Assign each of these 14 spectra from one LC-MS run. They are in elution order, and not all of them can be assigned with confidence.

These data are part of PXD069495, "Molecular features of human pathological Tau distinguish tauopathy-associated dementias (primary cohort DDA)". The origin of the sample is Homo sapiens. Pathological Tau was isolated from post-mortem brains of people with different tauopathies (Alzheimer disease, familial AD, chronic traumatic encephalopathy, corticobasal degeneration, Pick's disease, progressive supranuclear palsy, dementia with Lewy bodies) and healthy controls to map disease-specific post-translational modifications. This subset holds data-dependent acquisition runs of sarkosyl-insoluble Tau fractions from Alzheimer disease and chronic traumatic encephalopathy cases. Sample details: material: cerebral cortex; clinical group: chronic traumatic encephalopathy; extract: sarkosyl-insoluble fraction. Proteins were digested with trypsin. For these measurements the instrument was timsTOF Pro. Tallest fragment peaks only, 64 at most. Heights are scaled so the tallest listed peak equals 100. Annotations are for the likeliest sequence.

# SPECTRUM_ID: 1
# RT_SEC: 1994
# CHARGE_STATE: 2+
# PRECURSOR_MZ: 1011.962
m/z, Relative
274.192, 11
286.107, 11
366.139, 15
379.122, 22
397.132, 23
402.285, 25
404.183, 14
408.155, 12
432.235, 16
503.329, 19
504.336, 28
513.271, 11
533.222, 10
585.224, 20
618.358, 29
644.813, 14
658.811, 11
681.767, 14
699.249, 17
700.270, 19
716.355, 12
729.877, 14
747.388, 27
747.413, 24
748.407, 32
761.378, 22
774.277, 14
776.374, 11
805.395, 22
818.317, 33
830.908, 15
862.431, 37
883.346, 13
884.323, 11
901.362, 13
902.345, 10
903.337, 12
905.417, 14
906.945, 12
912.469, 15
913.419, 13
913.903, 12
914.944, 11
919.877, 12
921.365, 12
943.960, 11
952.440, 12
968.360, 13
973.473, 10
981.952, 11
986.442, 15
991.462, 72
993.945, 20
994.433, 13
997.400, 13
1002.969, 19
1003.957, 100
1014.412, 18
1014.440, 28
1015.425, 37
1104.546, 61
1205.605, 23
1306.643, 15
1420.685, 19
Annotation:
ion	m/z
y2	274.192
y3	402.285
y4	503.329
y5	618.358
y6	747.388
y7	862.431
y8	991.462
y9	1104.546
y10	1205.605
y11	1306.643
y12	1420.685
y13^2	761.378
b3	286.107
b8	818.317
y8-18	973.473
y11-18^2	644.813
b4-18	397.132
b6-18	585.224
b7-18	699.249
b9-18	901.362
b9-17	902.345
b10-18	1014.440
b10-17	1015.425
precursor-18^2	1002.969
Sequence: [-18.0106]-ESSESTNTTIEDEDTKVR
Confidence: 0.65

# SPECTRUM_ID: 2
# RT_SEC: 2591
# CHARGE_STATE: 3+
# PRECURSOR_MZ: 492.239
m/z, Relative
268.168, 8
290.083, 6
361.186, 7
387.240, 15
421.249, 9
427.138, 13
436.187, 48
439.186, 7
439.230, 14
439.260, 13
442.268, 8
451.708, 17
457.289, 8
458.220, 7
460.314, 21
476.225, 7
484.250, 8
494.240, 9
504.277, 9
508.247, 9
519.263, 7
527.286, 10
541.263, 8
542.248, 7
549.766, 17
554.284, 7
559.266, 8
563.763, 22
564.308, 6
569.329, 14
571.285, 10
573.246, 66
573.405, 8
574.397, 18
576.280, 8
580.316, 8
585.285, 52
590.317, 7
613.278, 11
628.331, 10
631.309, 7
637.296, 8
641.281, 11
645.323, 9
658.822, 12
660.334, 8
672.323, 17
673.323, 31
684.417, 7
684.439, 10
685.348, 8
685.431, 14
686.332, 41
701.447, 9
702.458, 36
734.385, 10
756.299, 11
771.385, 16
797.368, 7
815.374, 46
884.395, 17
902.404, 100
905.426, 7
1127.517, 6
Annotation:
ion	m/z
y3	436.187
y4	573.246
y5	686.332
y6	815.374
y7	902.404
y7^2	451.708
y8^2	508.247
y9^2	549.766
y10^2	585.285
y11^2	658.822
b7	660.334
y6-18	797.368
y7-18	884.395
y10-18^2	576.280
int(AT[-18.0106]L)	268.168
int(C[+71.0371]D)	290.083
int(HC[+71.0371]D)	427.138
Sequence: GTFAT[-18.0106]LSELHC[+71.0371]DK
Confidence: 0.90

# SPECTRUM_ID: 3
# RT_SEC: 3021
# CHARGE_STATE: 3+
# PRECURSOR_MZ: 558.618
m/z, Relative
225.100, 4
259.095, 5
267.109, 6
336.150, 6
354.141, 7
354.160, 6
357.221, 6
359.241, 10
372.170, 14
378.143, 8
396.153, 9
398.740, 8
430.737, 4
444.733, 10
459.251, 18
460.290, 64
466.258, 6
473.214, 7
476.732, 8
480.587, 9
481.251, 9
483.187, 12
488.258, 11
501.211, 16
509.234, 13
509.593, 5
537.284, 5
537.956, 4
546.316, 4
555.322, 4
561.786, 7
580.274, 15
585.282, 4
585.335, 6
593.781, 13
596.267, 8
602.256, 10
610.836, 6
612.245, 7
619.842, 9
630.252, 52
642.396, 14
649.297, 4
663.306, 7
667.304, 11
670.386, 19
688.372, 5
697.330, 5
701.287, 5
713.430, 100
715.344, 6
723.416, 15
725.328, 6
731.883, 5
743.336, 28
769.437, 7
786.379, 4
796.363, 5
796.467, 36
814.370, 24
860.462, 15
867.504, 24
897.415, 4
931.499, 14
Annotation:
ion	m/z
y3	359.241
y4	460.290
y6	642.396
y7	713.430
y7^2	357.221
y8	860.462
y8^2	430.737
y9	931.499
y9^2	466.258
y14^3	509.593
b3	372.170
b4	501.211
b5	630.252
b6	743.336
b7	814.370
y8-64	796.467
y8-64^2	398.740
y9-64	867.504
b3-18	354.160
b5-18	612.245
b6-18	725.328
b7-18	796.363
b8-64	897.415
b12-18^2	649.297
a4	473.214
a5	602.256
a6	715.344
a7	786.379
precursor-64^3	537.284
int(SH)	225.100
int(EE)	259.095
int(HE)	267.109
int(SHE)	354.141
int(HEE-18)	378.143
int(HEE)	396.153
int(SHEE)	483.187
int(HEEI)	509.234
Sequence: FSHEEIAM[+15.9949]AT[-18.0106]VTALR
Confidence: 0.85

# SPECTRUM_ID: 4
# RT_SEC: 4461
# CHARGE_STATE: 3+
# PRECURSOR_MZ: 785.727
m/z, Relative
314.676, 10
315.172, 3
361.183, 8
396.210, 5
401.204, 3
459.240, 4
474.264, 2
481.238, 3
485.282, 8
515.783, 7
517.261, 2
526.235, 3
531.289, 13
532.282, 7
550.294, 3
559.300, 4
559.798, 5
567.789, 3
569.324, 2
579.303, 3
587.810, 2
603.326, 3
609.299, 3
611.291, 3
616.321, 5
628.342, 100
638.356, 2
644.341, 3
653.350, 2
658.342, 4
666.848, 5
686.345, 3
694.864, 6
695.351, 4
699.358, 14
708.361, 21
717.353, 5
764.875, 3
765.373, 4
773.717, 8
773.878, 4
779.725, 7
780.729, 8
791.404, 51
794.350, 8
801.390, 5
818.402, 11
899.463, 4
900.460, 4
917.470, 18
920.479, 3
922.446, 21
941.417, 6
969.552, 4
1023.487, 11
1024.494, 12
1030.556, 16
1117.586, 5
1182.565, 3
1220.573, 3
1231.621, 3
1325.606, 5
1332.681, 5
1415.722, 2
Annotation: none made
Sequence: unidentified

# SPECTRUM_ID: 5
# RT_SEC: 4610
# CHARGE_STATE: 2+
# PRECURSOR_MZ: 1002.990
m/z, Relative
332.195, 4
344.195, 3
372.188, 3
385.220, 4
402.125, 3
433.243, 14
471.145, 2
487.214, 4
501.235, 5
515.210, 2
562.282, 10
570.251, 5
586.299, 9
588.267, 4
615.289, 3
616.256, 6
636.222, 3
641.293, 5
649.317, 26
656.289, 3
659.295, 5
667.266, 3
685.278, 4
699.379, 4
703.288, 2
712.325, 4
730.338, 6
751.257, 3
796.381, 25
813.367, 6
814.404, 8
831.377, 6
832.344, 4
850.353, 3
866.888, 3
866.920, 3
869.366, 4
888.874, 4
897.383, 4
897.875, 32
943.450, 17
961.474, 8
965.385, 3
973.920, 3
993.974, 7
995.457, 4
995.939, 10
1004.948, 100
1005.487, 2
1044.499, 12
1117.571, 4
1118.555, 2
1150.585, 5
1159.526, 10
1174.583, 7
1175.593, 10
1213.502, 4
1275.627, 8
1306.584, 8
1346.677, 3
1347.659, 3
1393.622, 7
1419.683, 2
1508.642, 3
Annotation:
ion	m/z
y3	385.220
y5	586.299
y6	699.379
y7	814.404
y8	961.474
y10	1117.571
y11	1174.583
y12	1275.627
y13	1346.677
y17^2	866.920
b5	372.188
b6	487.214
b7	588.267
b8	659.295
b9	730.338
b10	831.377
b13	1044.499
b15	1306.584
b16	1419.683
y7-18	796.381
y8-18	943.450
b7-18	570.251
b8-18	641.293
b9-18	712.325
b10-18	813.367
a5	344.195
precursor-18^2	993.974
y11 13C	1175.593
Sequence: GTGGVDTAATGGVFDISNLD[-18.0106]R
Confidence: 0.75
Also possible: GTGGVDTAATGGVFDIS[-18.0106]NLDR [0.10]

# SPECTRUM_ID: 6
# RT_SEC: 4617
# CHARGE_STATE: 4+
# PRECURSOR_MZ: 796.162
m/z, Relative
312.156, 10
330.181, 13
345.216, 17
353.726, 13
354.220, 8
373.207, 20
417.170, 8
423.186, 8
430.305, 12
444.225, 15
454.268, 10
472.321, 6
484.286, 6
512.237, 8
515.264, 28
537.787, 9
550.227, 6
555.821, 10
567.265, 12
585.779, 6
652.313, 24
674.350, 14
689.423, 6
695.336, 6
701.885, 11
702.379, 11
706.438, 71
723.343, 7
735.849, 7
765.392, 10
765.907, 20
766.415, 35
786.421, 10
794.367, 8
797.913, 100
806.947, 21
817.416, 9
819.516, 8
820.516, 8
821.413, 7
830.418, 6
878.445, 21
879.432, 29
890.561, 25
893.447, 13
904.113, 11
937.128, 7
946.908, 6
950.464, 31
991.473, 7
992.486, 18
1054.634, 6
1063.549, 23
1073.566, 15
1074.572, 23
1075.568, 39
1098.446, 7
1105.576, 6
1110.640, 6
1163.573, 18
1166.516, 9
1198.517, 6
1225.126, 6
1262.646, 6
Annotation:
ion	m/z
y4	472.321
y6	706.438
y6^2	353.726
y7	819.516
y8	890.561
y10	1110.640
y10^2	555.821
y12^2	701.885
y14^2	806.947
y26^3	937.128
b4	373.207
b26^3	904.113
y6-17	689.423
b5-18	454.268
a4	345.216
y7 13C	820.516
Sequence: TTGIVM[+15.9949]DSGDGVT[-18.0106]HTVPIYEGYALPHAILR
Confidence: 0.10
Also possible: TTGIVM[+15.9949]DSGDGVTHT[-18.0106]VPIYEGYALPHAILR [0.10]; TTGIVM[+15.9949]DS[-18.0106]GDGVTHTVPIYEGYALPHAILR [0.05]; TTGIVM[+15.9949]D[-18.0106]SGDGVTHTVPIYEGYALPHAILR [0.05]

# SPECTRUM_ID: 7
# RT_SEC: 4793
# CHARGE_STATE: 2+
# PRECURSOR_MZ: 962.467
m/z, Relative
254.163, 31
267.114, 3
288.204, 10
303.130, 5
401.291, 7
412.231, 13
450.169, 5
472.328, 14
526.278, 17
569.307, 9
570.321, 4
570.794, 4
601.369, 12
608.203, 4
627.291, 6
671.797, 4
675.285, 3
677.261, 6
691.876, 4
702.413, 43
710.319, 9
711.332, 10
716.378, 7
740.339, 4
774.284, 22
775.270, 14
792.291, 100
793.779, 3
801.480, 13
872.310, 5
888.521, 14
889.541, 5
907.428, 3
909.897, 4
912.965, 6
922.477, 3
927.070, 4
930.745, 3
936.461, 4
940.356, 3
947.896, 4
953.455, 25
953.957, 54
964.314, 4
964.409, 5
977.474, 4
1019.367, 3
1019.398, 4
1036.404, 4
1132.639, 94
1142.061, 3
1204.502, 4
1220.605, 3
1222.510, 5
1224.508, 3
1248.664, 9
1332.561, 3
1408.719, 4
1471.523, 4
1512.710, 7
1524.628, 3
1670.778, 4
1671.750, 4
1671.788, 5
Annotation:
ion	m/z
y2	288.204
y3	401.291
y4	472.328
y5	601.369
y6	702.413
y7	801.480
y8	888.521
y10	1132.639
y13	1512.710
y15	1670.778
b2	254.163
b4	412.231
b5	526.278
b6	677.261
b7	792.291
b9	1036.404
b11	1222.510
b7-18	774.284
b7-17	775.270
b8-17	872.310
b9-17	1019.398
b11-18	1204.502
precursor-18^2	953.455
precursor-17^2	953.957
y15 13C	1671.788
Sequence: RPSANC[+47.9847]DPFSVTEALIR
Confidence: 0.90

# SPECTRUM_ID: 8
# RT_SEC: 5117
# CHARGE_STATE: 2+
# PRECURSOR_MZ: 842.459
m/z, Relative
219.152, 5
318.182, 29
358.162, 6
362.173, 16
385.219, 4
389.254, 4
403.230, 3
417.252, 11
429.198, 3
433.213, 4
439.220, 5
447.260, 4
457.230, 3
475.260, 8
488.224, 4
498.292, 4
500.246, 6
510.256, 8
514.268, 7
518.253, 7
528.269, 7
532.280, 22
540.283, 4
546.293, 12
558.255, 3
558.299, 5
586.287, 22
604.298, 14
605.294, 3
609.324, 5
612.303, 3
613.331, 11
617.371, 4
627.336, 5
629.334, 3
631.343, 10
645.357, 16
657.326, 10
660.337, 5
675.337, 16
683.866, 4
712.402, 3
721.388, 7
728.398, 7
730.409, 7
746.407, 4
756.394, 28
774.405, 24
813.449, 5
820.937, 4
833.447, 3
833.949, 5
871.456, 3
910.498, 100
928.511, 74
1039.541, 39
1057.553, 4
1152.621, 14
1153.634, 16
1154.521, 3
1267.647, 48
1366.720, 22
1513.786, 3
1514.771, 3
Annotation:
ion	m/z
y3	403.230
y4	518.253
y5	631.343
y6	730.409
y7	813.449
y8	910.498
y9	1039.541
y10	1152.621
y11	1267.647
y12	1366.720
y12^2	683.866
y13	1513.786
b3	318.182
b4	417.252
b5	532.280
b6	645.357
b7	774.405
b8	871.456
y3-18	385.219
y4-18	500.246
y5-18	613.331
y6-18	712.402
b5-18	514.268
b7-18	756.394
a4	389.254
a7	746.407
precursor-18^2	833.447
precursor-17^2	833.949
int(DLE)	358.162
int(FVD)	362.173
int(VDLE)	457.230
y10 13C	1153.634
Sequence: AVFVDLEPT[-18.0106]VIDEVR
Confidence: 0.80
Also possible: AVFVDLEPTVID[-18.0106]EVR [0.10]

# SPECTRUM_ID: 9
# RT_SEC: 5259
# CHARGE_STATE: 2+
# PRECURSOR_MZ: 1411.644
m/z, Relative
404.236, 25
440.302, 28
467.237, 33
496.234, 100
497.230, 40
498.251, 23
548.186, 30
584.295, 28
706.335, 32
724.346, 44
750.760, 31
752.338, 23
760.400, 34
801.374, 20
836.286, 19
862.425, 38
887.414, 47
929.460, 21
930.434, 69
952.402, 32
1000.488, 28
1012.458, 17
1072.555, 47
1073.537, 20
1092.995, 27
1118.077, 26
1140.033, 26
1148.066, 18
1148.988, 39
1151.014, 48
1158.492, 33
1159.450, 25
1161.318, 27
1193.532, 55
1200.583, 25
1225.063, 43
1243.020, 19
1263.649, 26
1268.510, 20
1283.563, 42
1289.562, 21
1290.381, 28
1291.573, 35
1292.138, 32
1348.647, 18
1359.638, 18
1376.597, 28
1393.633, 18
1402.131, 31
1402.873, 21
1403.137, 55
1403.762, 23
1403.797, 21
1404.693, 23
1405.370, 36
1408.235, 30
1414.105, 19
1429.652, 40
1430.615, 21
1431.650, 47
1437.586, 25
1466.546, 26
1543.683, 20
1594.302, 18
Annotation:
ion	m/z
y3	496.234
y5	724.346
y6	887.414
y7	1000.488
y9	1200.583
y11	1429.652
b5	584.295
b10	1193.532
b12	1393.633
y5-18	706.335
b9-18	1012.458
b12-17	1376.597
precursor-17^2	1403.137
Sequence: QLVENTDETYSIDNEALYDIC[+71.0371]FR
Confidence: 0.90

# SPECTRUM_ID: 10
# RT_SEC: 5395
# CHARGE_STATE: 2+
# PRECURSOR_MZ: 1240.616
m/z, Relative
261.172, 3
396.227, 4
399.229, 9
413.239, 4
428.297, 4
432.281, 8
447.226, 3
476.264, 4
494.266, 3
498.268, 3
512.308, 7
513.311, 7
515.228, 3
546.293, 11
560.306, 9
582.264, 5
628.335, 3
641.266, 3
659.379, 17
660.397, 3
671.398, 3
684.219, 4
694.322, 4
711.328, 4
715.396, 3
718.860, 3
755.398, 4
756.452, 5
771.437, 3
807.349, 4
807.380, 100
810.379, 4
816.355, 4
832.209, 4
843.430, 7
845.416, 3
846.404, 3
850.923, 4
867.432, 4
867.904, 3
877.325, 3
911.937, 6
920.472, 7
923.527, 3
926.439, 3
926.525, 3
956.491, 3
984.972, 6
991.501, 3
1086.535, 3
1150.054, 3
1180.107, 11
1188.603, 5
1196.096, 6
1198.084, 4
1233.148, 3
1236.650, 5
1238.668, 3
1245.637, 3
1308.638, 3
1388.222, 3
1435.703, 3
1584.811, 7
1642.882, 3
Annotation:
ion	m/z
y5	582.264
y8	807.380
y9	920.472
y10	991.501
y15	1435.703
y19^2	984.972
b4	399.229
b5	512.308
b6	659.379
y17-17^2	846.404
int(LDAL)	413.239
int(DALF)	447.226
int(P[+15.9949]C[+71.0371]VQ)	515.228
Sequence: VLDALFP[+15.9949]C[+71.0371]VQGGTTAIPGAFGC[+71.0371]GK
Confidence: 0.40

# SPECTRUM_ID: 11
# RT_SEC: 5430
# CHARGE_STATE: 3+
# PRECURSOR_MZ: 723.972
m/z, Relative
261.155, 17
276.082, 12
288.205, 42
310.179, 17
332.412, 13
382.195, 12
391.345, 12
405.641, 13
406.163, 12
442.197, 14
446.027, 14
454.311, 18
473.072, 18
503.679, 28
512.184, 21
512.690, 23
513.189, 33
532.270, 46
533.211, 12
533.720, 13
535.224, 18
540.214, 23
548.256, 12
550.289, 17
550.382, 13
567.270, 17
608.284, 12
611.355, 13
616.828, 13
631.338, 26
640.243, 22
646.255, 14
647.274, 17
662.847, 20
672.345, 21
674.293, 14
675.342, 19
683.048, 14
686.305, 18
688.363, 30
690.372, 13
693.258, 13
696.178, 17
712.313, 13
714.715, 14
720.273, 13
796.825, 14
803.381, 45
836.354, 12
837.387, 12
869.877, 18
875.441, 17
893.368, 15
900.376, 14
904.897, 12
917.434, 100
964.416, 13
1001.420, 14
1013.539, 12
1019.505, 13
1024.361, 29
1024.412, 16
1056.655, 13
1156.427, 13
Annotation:
ion	m/z
y2	288.205
y4	532.270
y5	631.338
y6	688.363
y7	803.381
y8	917.434
Sequence: DQQEAALVDMVNDGVEDLR + an iron(III) ion in place of three protons (+52.911 Da) (site open)
Confidence: 0.40

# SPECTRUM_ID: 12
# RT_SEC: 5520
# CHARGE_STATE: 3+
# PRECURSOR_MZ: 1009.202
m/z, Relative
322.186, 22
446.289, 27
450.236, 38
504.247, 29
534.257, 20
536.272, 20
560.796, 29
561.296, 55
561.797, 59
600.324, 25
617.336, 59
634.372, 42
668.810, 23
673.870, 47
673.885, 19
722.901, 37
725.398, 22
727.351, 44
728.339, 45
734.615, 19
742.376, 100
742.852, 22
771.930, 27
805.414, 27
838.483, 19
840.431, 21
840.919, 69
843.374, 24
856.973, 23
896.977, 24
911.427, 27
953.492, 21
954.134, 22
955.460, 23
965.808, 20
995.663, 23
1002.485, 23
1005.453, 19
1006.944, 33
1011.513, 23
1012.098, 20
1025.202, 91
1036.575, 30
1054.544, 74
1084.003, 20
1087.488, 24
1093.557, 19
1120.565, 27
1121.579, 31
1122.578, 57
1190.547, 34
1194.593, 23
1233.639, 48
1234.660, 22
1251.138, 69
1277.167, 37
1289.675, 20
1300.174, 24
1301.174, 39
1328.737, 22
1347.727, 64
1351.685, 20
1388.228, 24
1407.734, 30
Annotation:
ion	m/z
y8	727.351
y10	955.460
y11	1054.544
y15^2	742.376
y17^2	840.431
y18^2	896.977
y28^2	1388.228
b3	322.186
b6	634.372
b10^2	504.247
b11	1120.565
b11^2	560.796
b12	1233.639
b12^2	617.336
b13^2	673.870
b15^2	771.930
b13-18	1328.737
Sequence: HIAQLAGNSDLILPVPAFNVIN[+0.9840]GGSHAGNK
Confidence: 0.75

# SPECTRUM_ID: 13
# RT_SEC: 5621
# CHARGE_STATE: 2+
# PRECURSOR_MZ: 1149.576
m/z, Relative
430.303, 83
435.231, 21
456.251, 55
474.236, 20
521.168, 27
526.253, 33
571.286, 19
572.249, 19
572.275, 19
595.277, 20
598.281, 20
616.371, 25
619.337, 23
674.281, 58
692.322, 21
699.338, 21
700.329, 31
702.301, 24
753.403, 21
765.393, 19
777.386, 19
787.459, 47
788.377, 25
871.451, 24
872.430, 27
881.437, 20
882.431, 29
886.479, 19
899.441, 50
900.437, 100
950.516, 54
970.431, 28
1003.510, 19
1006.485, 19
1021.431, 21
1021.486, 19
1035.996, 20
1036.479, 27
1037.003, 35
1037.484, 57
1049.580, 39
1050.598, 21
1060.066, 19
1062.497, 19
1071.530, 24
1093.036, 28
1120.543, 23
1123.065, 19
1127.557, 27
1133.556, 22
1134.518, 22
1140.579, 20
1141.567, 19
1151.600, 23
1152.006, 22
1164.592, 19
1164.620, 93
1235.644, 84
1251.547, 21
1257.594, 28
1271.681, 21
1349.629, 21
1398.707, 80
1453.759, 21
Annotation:
ion	m/z
y4	430.303
y7	787.459
y8	950.516
y9	1049.580
y10	1164.620
y11	1235.644
y12	1398.707
y18^2	1035.996
b4	456.251
b6	699.338
b8	899.441
b9	1062.497
b10	1133.556
b8-18	881.437
b8-17	882.431
a8	871.451
precursor-17^2	1140.579
b8 13C	900.437
Sequence: IINDDQSLYADVYLEDGLIK with an M+1 precursor
Confidence: 0.85

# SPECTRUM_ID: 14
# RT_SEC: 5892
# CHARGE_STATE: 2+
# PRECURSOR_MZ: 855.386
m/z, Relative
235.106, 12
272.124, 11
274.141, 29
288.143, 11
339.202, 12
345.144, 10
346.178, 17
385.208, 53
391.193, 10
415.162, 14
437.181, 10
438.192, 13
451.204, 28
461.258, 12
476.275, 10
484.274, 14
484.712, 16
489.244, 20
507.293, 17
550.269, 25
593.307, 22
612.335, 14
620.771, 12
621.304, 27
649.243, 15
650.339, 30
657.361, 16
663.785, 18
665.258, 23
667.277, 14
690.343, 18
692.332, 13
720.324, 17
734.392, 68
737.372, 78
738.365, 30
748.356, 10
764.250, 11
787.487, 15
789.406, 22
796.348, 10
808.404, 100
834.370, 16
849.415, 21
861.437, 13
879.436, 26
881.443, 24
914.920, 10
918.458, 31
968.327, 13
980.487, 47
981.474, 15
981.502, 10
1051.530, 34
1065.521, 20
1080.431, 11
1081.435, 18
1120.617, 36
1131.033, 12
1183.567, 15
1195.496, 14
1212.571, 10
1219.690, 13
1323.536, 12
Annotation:
ion	m/z
y3	274.141
y6	612.335
b3	272.124
b4	385.208
b5	484.274
b11	1195.496
b12	1323.536
b10-18	1080.431
Sequence: DGVLVDEFGLPQIPAS plus an iron(III) ion in place of three protons (+52.911 Da), site not determined
Confidence: 0.40